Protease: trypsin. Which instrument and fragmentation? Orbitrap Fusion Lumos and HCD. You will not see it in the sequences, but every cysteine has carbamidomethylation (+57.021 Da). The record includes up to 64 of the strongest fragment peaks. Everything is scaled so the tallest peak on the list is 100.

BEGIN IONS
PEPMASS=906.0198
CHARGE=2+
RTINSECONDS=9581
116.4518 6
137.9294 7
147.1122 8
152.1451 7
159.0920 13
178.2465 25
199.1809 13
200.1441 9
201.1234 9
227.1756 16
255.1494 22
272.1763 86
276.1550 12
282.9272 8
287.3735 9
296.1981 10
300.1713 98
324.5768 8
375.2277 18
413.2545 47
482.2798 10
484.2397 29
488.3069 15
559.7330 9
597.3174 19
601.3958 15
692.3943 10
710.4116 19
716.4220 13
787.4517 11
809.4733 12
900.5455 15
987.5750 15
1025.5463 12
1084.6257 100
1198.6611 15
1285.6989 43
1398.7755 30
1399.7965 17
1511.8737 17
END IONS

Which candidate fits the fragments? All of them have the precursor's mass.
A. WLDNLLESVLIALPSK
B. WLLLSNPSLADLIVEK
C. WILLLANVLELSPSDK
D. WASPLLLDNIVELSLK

It's B: WLLLSNPSLADLIVEK.

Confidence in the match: confident, 99%
Peak identities: 147.11 (y1); 276.16 (y2); 375.23 (y3); 488.31 (y4); 601.40 (y5); 716.42 (y6); 787.45 (y7); 900.55 (y8); 987.58 (y9); 1084.63 (y10); 1198.66 (y11); 1285.70 (y12); 1398.78 (y13); 1511.87 (y14); 300.17 (b2); 413.25 (b3); 272.18 (a2); 199.18 (int(LL-CO)); 201.12 (int(LS)); 227.18 (int(LL)); 484.24 (int(PSLAD)); 159.09 (Imm-W)